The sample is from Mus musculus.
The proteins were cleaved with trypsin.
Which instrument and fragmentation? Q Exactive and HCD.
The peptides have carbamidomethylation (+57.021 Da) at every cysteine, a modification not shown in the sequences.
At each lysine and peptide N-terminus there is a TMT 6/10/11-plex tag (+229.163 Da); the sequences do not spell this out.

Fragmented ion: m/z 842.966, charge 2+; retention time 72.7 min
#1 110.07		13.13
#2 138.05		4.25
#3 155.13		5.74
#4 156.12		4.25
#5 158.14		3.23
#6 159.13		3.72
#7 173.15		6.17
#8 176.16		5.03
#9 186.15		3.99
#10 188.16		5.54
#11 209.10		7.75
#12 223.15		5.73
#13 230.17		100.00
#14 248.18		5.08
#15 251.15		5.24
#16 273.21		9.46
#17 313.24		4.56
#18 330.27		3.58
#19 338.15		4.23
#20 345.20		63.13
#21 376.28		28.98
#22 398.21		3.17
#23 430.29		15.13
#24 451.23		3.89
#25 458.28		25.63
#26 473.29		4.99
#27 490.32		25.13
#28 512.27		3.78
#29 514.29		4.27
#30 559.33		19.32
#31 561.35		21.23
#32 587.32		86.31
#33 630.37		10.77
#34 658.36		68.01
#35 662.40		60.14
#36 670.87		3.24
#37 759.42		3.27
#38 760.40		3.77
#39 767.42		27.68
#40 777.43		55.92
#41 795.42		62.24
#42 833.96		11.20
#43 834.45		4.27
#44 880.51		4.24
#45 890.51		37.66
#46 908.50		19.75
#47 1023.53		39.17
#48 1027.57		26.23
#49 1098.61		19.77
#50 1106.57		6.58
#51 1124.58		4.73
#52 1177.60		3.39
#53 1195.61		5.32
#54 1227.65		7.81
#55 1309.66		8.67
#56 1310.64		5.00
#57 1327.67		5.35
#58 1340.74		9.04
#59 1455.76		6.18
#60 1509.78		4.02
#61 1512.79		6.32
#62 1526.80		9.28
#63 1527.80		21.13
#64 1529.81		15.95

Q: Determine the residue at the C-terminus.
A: K, that is, lysine.

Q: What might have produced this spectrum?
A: DLEAHIDTANK
ID confidence: secure, 99%

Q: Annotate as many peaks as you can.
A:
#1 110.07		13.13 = Imm-H
#2 138.05		4.25 = none
#3 155.13		5.74 = none
#4 156.12		4.25 = none
#5 158.14		3.23 = none
#6 159.13		3.72 = none
#7 173.15		6.17 = none
#8 176.16		5.03 = none
#9 186.15		3.99 = none
#10 188.16		5.54 = none
#11 209.10		7.75 = internal-AH
#12 223.15		5.73 = internal-HI-CO
#13 230.17		100.00 = cleaved tag
#14 248.18		5.08 = none
#15 251.15		5.24 = internal-HI
#16 273.21		9.46 = none
#17 313.24		4.56 = none
#18 330.27		3.58 = none
#19 338.15		4.23 = internal-EAH
#20 345.20		63.13 = b1
#21 376.28		28.98 = y1
#22 398.21		3.17 = b5^2
#23 430.29		15.13 = a2
#24 451.23		3.89 = internal-LEAH
#25 458.28		25.63 = b2
#26 473.29		4.99 = y2-NH3
#27 490.32		25.13 = y2
#28 512.27		3.78 = b7^2
#29 514.29		4.27 = y7^2
#30 559.33		19.32 = a3
#31 561.35		21.23 = y3
#32 587.32		86.31 = b3
#33 630.37		10.77 = a4
#34 658.36		68.01 = b4
#35 662.40		60.14 = y4
#36 670.87		3.24 = y10^2
#37 759.42		3.27 = y5-H2O
#38 760.40		3.77 = y5-NH3
#39 767.42		27.68 = a5
#40 777.43		55.92 = y5
#41 795.42		62.24 = b5
#42 833.96		11.20 = precursor-H2O^2
#43 834.45		4.27 = precursor-NH3^2
#44 880.51		4.24 = a6
#45 890.51		37.66 = y6
#46 908.50		19.75 = b6
#47 1023.53		39.17 = b7
#48 1027.57		26.23 = y7
#49 1098.61		19.77 = y8
#50 1106.57		6.58 = b8-H2O
#51 1124.58		4.73 = b8
#52 1177.60		3.39 = b9-H2O
#53 1195.61		5.32 = b9
#54 1227.65		7.81 = y9
#55 1309.66		8.67 = b10
#56 1310.64		5.00 = none
#57 1327.67		5.35 = none
#58 1340.74		9.04 = y10
#59 1455.76		6.18 = none
#60 1509.78		4.02 = none
#61 1512.79		6.32 = none
#62 1526.80		9.28 = none
#63 1527.80		21.13 = none
#64 1529.81		15.95 = none

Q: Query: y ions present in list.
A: y1, y2, y3, y4, y5, y6, y7, y8, y9 and y10.

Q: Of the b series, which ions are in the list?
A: b1, b2, b3, b4, b5, b6, b7, b8, b9 and b10.

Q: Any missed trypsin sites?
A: The peptide contains none.

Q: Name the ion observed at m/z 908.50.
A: m/z 908.50 = b6; the first 6 residues (DLEAHI), charge 1+.